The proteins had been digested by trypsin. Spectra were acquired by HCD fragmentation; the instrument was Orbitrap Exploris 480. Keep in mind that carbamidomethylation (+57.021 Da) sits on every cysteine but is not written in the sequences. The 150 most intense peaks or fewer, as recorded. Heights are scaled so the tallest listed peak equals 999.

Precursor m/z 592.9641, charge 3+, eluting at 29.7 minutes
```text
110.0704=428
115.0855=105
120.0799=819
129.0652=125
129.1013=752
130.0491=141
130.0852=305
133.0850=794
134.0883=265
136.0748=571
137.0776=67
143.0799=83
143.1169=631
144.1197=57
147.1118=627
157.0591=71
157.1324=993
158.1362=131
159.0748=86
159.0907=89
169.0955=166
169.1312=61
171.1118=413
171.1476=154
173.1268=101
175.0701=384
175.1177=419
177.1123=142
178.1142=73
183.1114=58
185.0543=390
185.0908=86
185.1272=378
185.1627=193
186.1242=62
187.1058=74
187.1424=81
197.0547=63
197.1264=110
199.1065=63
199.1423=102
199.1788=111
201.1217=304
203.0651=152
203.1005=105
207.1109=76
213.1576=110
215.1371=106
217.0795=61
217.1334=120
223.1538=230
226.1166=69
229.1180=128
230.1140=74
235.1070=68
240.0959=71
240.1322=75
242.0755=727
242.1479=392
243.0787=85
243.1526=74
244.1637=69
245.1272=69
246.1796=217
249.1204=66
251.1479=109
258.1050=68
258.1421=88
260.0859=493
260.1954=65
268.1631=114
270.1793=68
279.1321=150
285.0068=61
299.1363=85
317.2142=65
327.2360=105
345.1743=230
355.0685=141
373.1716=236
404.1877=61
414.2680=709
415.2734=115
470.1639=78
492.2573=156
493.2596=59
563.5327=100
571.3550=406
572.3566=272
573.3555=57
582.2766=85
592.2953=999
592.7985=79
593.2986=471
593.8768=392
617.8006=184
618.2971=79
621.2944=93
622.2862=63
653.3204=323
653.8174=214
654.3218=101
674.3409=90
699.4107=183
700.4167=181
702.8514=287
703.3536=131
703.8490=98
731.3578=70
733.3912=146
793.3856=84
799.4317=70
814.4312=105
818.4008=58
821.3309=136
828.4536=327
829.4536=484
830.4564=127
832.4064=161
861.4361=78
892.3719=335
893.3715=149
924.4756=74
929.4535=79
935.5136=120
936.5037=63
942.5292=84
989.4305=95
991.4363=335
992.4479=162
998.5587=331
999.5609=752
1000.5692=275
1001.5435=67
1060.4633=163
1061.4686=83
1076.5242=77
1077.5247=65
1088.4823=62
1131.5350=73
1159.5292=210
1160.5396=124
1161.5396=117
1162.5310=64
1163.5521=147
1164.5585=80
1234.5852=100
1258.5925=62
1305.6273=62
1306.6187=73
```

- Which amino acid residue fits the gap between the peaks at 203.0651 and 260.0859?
  Gap of 57.0208 observed, consistent with residue mass 57.0215 for glycine (G).

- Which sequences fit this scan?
  DSGLVAASFDERDPAVK
Chance of being right: 0.99

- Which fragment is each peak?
  120.0799: imm F
129.1013: y1-H2O+
130.0852: y1-NH3+
147.1118: y1+
175.0701: a2+
185.0543: b2-H2O+
203.0651: b2+
240.1322: internal SGL-H2O
242.0755: b3-H2O+
243.0787: b3-H2O+ isotope
246.1796: y2+
258.1421: internal SGL
260.0859: b3+
268.1631: internal PAV
270.1793: internal GLV
317.2142: y3+
345.1743: a4+
373.1716: b4+
414.2680: y4+
415.2734: y4+ isotope
582.2766: y10++
617.8006: y11++
618.2971: y11++ isotope
653.3204: y12++
653.8174: y12++ isotope
654.3218: y12++ 2nd isotope
702.8514: y13++
703.3536: y13++ isotope
703.8490: y13++ 2nd isotope
814.4312: y7+
929.4535: y8+
1076.5242: y9+
1077.5247: y9+ isotope
1163.5521: y10+
1164.5585: y10+ isotope
1234.5852: y11+
1305.6273: y12+
Probable second peptide in the scan: AIGIEQPSLVR, 2+, precursor 591.85. Ions: y1+ 175.1177, b2+ 185.1272, b3+ 242.1479, y5+ 571.3550, y6+ 699.4107, y7+ 828.4536, y9+ 998.5587